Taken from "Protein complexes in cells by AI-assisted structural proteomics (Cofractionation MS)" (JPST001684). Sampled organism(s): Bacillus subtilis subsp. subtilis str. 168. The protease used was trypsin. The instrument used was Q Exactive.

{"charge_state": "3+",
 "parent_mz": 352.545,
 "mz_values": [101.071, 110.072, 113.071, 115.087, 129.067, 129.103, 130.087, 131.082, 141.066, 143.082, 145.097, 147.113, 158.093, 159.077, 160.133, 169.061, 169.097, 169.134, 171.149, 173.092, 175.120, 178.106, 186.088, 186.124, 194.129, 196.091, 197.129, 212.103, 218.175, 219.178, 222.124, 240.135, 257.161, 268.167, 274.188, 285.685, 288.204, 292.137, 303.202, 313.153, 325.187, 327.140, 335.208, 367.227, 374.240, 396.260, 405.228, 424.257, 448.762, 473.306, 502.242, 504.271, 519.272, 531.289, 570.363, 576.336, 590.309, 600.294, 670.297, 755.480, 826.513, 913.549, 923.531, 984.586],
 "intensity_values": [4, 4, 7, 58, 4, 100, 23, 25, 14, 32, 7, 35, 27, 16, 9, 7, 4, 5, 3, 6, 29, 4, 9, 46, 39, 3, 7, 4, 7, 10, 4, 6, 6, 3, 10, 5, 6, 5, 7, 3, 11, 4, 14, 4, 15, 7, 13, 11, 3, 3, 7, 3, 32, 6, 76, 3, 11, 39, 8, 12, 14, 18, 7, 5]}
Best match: AASAGKPVAGVK - firm, 99%
Mods: none
Formula: C46H82N14O14
Calculated mass: 1054.6135 Da
Explained intensity: 48%
Source protein: Putative acyl--CoA ligase YdaB (ydaB, P96575)
Residues: 323-334
Species: Bacillus subtilis
Observed mass: 1054.613 Da
Residues whose order the peaks leave open: G5-K6, G10-V11
Matched peaks: 147.113 y1; 303.202 y3; 374.240 y4; 473.306 y5; 570.363 y6; 285.685 y6++; 755.480 y8; 826.513 y9; 913.549 y10; 984.586 y11; 143.082 b2; 129.103 y1-H2O; 130.087 y1-NH3; 448.762 y10-NH3++; 212.103 b3-H2O; 115.087 a2; 257.161 AGK internal; 268.167 PVA internal; 325.187 PVAG internal; 396.260 KPVA internal; 424.257 PVAGV internal